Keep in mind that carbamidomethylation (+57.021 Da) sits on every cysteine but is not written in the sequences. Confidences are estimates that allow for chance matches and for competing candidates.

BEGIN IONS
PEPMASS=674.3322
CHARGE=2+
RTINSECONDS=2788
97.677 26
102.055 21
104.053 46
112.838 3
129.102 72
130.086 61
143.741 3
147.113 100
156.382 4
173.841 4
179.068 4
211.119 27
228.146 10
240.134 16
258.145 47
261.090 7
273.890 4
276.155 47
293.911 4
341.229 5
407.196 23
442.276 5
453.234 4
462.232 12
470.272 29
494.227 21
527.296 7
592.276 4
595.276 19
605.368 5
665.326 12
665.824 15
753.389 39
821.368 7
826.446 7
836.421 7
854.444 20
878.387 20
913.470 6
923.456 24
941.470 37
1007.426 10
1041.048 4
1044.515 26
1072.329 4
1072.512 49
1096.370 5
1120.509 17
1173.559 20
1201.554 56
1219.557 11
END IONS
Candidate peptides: {"ARLEGPETSMEK": "99%"}
Elemental formula: C55H94N16O21S; Precursor mass error: -0.1 ppm; Matched intensity: 90%; Bond coverage: 9 of 11; Protein match: Uncharacterized protein (LtaPh_1513400, A0A640KIL4); Protein's organism: Leishmania tarentolae; Order not shown by the fragments: A1-R2, P6-E7
Identified fragments: 102.055 -> Imm-E, 104.053 -> Imm-M, 129.102 -> y1-H2O+, 130.086 -> y1-NH3+, 147.113 -> y1+, 211.119 -> b2-NH3+, 228.146 -> b2+, 258.145 -> y2-H2O+, 261.090 -> internal-ME, 276.155 -> y2+, 341.229 -> b3+, 407.196 -> y3+, 442.276 -> a4+, 462.232 -> b9-H2O++, 470.272 -> b4+, 494.227 -> y4+, 527.296 -> b5+, 592.276 -> b11-H2O++, 595.276 -> y5+, 665.326 -> p-H2O++, 665.824 -> p-NH3++, 753.389 -> b7+, 821.368 -> y7+, 826.446 -> a8+, 836.421 -> b8-H2O+, 854.444 -> b8+, 878.387 -> y8+, 913.470 -> a9+, 923.456 -> b9-H2O+, 941.470 -> b9+, 1007.426 -> y9+, 1044.515 -> a10+, 1072.512 -> b10+, 1120.509 -> y10+, 1173.559 -> a11+, 1201.554 -> b11+

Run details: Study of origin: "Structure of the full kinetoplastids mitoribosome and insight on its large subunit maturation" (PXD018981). Organisms in this study: Leishmania tarentolae and Trypanosoma cruzi cruzi. The sample was digested using trypsin. Fragment spectra were generated by HCD and measured on Q Exactive.